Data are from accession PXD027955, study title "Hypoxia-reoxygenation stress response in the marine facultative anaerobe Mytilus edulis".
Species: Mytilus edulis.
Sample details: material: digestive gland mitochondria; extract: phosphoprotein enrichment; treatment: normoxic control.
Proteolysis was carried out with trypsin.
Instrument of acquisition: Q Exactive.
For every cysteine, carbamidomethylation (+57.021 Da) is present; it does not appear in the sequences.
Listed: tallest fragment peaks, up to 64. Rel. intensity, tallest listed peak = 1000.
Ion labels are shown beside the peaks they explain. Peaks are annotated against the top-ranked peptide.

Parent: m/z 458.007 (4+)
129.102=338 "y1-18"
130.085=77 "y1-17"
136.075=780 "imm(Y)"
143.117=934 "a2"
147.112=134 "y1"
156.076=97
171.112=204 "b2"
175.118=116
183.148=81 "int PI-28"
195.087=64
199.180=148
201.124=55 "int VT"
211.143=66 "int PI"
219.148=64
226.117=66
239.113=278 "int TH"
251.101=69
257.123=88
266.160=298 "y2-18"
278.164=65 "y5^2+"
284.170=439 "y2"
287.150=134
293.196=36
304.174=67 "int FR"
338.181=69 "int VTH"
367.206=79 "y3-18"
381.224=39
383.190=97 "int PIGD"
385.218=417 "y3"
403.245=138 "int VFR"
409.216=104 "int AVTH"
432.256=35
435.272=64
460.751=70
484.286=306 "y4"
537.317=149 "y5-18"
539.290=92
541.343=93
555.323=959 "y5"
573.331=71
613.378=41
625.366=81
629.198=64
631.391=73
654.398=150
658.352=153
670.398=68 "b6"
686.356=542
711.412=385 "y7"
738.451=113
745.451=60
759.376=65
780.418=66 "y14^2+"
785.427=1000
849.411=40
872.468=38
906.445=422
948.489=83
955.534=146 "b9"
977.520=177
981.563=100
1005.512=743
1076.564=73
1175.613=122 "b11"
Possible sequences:
#1 GLVFRPIGDYGVAVTHK: 99%
Modifications: none
Monoisotopic mass: 1827.9996 Da
Intensity explained: 56%
Observed mass: 1827.999 Da
Order not shown by the fragments: G1-L2, F4-P6, I7-D9